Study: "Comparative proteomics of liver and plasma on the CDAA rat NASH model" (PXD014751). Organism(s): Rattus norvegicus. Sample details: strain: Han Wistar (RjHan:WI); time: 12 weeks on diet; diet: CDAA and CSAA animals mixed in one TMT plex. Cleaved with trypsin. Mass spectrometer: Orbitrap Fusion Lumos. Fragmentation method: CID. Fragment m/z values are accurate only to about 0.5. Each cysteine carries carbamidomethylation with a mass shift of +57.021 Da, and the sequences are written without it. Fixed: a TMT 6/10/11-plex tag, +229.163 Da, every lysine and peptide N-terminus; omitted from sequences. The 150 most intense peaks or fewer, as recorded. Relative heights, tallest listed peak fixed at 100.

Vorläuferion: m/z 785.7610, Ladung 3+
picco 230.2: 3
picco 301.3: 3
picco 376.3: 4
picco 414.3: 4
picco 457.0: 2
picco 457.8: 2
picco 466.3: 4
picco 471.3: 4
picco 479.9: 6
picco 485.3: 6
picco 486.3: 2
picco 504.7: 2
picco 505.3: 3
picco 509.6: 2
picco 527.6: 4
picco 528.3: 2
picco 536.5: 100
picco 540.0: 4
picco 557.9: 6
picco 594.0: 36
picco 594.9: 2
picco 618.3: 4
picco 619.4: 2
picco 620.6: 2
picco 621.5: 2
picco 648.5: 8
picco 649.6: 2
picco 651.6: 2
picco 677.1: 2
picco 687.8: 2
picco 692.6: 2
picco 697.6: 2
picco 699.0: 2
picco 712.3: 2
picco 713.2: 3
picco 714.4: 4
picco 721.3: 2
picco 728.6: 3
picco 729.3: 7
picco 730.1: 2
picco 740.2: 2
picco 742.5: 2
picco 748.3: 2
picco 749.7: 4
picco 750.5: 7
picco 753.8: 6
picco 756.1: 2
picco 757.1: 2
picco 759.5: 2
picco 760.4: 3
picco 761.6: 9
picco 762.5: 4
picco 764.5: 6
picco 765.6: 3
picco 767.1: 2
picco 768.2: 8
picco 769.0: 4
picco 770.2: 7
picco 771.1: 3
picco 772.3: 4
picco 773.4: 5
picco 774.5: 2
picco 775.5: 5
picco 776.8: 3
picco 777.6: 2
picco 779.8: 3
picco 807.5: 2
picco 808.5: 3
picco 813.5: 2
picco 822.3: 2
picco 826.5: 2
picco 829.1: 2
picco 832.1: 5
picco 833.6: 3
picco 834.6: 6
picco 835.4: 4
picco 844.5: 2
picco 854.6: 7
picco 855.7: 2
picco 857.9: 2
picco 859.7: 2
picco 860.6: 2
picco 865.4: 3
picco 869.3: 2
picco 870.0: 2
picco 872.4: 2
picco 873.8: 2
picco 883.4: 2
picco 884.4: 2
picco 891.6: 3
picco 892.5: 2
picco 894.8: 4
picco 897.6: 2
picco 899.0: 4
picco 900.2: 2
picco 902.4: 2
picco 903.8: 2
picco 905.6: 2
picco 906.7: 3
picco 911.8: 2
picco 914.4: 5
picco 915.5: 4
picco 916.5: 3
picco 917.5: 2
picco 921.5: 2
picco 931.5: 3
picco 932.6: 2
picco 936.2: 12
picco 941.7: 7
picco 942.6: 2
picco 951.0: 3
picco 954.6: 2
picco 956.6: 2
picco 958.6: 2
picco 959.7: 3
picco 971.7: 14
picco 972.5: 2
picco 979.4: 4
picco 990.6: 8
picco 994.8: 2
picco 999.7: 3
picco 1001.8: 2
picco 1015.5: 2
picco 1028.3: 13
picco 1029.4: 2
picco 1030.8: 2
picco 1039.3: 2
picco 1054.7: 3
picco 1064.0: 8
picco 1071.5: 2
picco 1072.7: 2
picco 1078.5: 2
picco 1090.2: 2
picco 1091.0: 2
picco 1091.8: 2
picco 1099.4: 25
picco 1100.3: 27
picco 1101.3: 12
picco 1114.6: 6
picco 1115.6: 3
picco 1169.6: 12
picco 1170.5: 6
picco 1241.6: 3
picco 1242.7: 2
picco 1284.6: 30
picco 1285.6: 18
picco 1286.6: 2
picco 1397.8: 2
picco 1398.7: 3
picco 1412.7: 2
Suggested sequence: ALAYWGYDDLPSRLEK (confident)
Mods: only the fixed ones
Molecular formula: C104[13C]8H169N23[15N]2O30
Calculated monoisotopic mass: 2354.2676 Da
Precursor error: -2.7 ppm
Source protein: Bile acid-CoA:amino acid N-acyltransferase (Baat, Q63276)
Residues: 190-205
Neutral mass: 2354.261 Da
Residues the ladder does not order: Y7-D8, P11-R13
Peak labels: b1 (301.3), y1 (376.3), b2 (414.3), b3 (485.3), b3 isotope (486.3), y2 (505.3), y7²⁺ (536.5), y8²⁺ (594.0), y3 (618.3), y3 isotope (619.4), b4 (648.5), b4 isotope (649.6), y11²⁺ (761.6), b5 (834.6), b6 (891.6), b6 isotope (892.5), y13²⁺ (936.2), y6 (958.6), y14²⁺ (971.7), y15²⁺ (1028.3), b8 (1169.6), b8 isotope (1170.5), b9 (1284.6), b9 isotope (1285.6), b10 (1397.8)